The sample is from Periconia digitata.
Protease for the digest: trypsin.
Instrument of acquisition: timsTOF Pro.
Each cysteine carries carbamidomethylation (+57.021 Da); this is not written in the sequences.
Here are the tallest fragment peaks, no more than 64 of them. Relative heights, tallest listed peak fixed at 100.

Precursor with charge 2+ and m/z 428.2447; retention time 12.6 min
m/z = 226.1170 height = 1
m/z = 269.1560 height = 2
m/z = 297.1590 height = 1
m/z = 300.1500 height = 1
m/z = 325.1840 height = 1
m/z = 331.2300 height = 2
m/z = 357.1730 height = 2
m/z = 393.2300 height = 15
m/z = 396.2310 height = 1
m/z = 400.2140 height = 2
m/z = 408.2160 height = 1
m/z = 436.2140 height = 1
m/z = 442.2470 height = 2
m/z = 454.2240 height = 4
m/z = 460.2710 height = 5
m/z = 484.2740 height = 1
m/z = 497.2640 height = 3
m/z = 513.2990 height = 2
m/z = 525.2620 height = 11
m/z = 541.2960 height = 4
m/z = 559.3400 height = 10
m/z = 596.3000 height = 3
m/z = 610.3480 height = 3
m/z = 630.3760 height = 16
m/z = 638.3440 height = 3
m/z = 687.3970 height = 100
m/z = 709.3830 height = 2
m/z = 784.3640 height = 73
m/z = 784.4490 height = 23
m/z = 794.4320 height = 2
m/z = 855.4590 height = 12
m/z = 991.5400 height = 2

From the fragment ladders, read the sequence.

For precursor m/z 428.2447 and charge 2+: neutral mass 854.475 Da.

The y ladder begins at 19.018 (water plus a proton) and is read from the C-terminus:
y? 331.2300: +312.2122 = perhaps R + R
y? 460.2710: +129.0410 = E
y? 559.3400: +99.0690 = V
y? 630.3760: +71.0360 = A
y? 687.3970: +57.0210 = G
y? 784.4490: +97.0520 = P
Last y ion to whole peptide (MH+): 71.03 = A

Take a proton (1.007) as the start and read the b series from the N-terminus:
b? 226.1170: +225.1097 = a gap consistent with P + Q
b? 525.2620: +299.1450 = a gap consistent with L/I + W
b? 596.3000: +71.0380 = A
b? 709.3830: +113.0830 = L/I
From the last b ion to the whole peptide (MH+ - H2O): 128.09 = K

APGAVEALK is the matched peptide, and its calculated mass is 854.486 Da. Note that the steps do not separate L from I.

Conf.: confident
Peak identities:
| m/z | ion |
|---|---|
| 687.3970 | y7 |
| 784.4490 | y8 |
| 630.3760 | y6 |
| 525.2620 | b6 |
| 559.3400 | y5 |
| 460.2710 | y4 |
| 454.2240 | int. PGAVE |
| 596.3000 | b7 |
| 497.2640 | a6 |
| 331.2300 | y3 |
| 357.1730 | int. GAVE |
| 709.3830 | b8 |
| 226.1170 | b3 |
| 325.1840 | int. PGAV |
| 300.1500 | int. AVE |